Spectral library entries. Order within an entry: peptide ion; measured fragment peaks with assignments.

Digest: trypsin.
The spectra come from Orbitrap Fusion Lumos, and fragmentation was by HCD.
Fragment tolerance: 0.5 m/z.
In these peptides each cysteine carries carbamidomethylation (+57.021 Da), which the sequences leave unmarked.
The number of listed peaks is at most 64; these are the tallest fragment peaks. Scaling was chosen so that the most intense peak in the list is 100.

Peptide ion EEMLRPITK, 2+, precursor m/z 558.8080
550.0: 100 precursor-H2O++
858.6: 43 y7+
727.5: 23 y6+
859.6: 23 y7+ isotope
841.5: 20 a7+ or y7-NH3+
248.2: 20 y2+
970.6: 20 b8+
259.2: 19 b2+
869.5: 18 b7+
430.0: 18 y7++
614.4: 18 y5+
231.1: 16 a2+ or y2-NH3+
952.5: 16 b8-H2O+
641.4: 16 b5-H2O+
851.6: 14 b7-H2O+
494.5: 14 y8++
659.3: 13 b5+
458.3: 12 y4+
541.3: 12
710.4: 11
241.1: 11 b2-H2O+
159.1: 11
409.3: 11
823.5: 11
475.5: 10
757.5: 10
987.6: 10 y8+
953.5: 9 b8-H2O+ isotope
244.2: 9
728.5: 9 y6+ isotope
842.5: 9
971.5: 9 b8+ isotope
988.5: 9
485.5: 9
756.4: 8 b6+
870.5: 8 b7+ isotope
510.0: 7
852.5: 7
522.4: 7
926.5: 7
942.6: 7 a8+
361.3: 7 y3+
260.2: 7
372.2: 6 b3-H2O+
551.0: 6
650.5: 6
332.2: 6
615.4: 6 y5+ isotope
540.6: 6
931.6: 6
230.2: 6 y2-H2O+
213.1: 6
242.2: 6
642.3: 6
390.2: 5 b3+
412.2: 5
300.2: 5
187.1: 5
480.3: 5
824.6: 5
969.6: 5 y8-H2O+
542.3: 5
821.5: 5
832.4: 5
Assignment confidence: high, 99%

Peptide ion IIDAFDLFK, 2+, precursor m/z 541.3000
855.4: 100 y7+
199.2: 55 a2+
856.4: 51 y7+ isotope
968.6: 23 y8+
969.5: 15 y8+ isotope
740.5: 14 y6+
449.2: 14
562.3: 13
227.2: 12 b2+
294.2: 10 y2+
669.5: 8 y5+
522.3: 7 y4+
741.4: 7 y6+ isotope
407.3: 7 y3+
200.2: 5
837.5: 4 y7-H2O+
534.3: 4
523.3: 4
450.2: 4
342.2: 3 b3+
709.4: 3
670.5: 3 y5+ isotope
563.3: 3
334.1: 3
838.4: 3
329.1: 3
706.4: 3
880.5: 2
447.2: 2
229.1: 2
577.3: 2
187.1: 2
376.2: 2
857.5: 2
228.2: 2
408.3: 2 y3+ isotope
173.1: 2
675.3: 2
328.2: 2
415.2: 2
664.3: 2
517.3: 2
532.1: 2
485.0: 1
506.2: 1
551.2: 1
544.3: 1
201.1: 1
710.4: 1
652.4: 1
300.2: 1
839.4: 1
594.3: 1
263.1: 1
431.3: 1
393.3: 1
402.2: 1
567.8: 1
708.4: 1
535.2: 1
159.1: 1
261.2: 1
524.4: 1
676.3: 1
Assignment confidence: high, 99%

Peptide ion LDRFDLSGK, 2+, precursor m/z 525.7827
647.4: 100 b5+
904.5: 49 b8+
847.5: 46 b7+
412.0: 44 y7++
204.2: 42 y2+
760.5: 37 b6+
648.4: 35 b5+ isotope
404.4: 34 y4+
922.5: 29
905.6: 29 b8+ isotope
291.3: 27 y3+
848.5: 24 b7+ isotope
517.5: 24
516.9: 19 precursor-H2O++
761.4: 16 b6+ isotope
923.5: 15
819.5: 15 a7+
829.5: 14 b7-H2O+
876.5: 13 a8+
186.3: 13 y2-H2O+
921.5: 10
385.3: 8 b3+
830.5: 8
405.4: 7 y4+ isotope
886.5: 7 b8-H2O+
920.5: 7 y8-NH3+
666.4: 7 y6+
877.5: 7
820.5: 6
937.5: 6 y8+
187.2: 6
508.5: 6
366.9: 6
507.7: 6
386.3: 6
817.5: 5
419.3: 5
575.4: 4
469.3: 4 y8++
273.2: 4 y3-H2O+
368.2: 4 b3-NH3+
630.4: 4 b5-NH3+
205.2: 4
732.4: 4
486.6: 4
716.4: 4
532.3: 4 b4+
887.6: 4
201.2: 4 a2+
403.5: 4
805.5: 4 y7-NH3+
773.5: 3
470.0: 3
803.5: 3
292.3: 3
324.4: 3
549.4: 3
402.6: 3
938.6: 3 y8+ isotope
519.4: 3 y5+
874.5: 3
619.4: 3 a5+
504.6: 3
823.5: 3
Assignment confidence: high, 99%

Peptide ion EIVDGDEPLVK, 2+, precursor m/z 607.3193
872.5: 100 y8+
215.1: 98 a2+
971.6: 76 y9+
757.4: 54 y7+
456.4: 38 y4+
972.6: 38 y9+ isotope
873.5: 36 y8+ isotope
243.2: 34 b2+
585.4: 22 y5+
197.1: 19
726.4: 17
758.4: 14 b7+
201.2: 14
887.5: 12
854.5: 12 y8-H2O+
246.2: 10 y2+
986.5: 10
225.1: 9 b2-H2O+
773.4: 9
216.1: 8
457.3: 8
187.1: 8
229.1: 8 y2-NH3+
567.4: 8 y5-H2O+
598.5: 8 precursor-H2O++
611.4: 8 b6-H2O+
700.5: 8 y6+
514.2: 7 b5+
627.3: 7
610.3: 7
586.4: 6 y5+ isotope
901.4: 6
185.2: 6
417.2: 6
310.2: 6
589.3: 6
169.1: 6
727.4: 6
825.5: 5
498.4: 5
698.4: 5
324.2: 5 b3-H2O+
857.5: 5
485.3: 5
296.2: 5
874.4: 5
568.4: 5
855.4: 5
393.3: 5
439.3: 5
175.1: 4
708.4: 4
786.5: 4
563.5: 4
244.1: 4
593.3: 4
211.3: 4
815.5: 4
325.2: 4
871.9: 4
399.2: 4
443.2: 4
242.5: 4
541.3: 4
Assignment confidence: high, 99%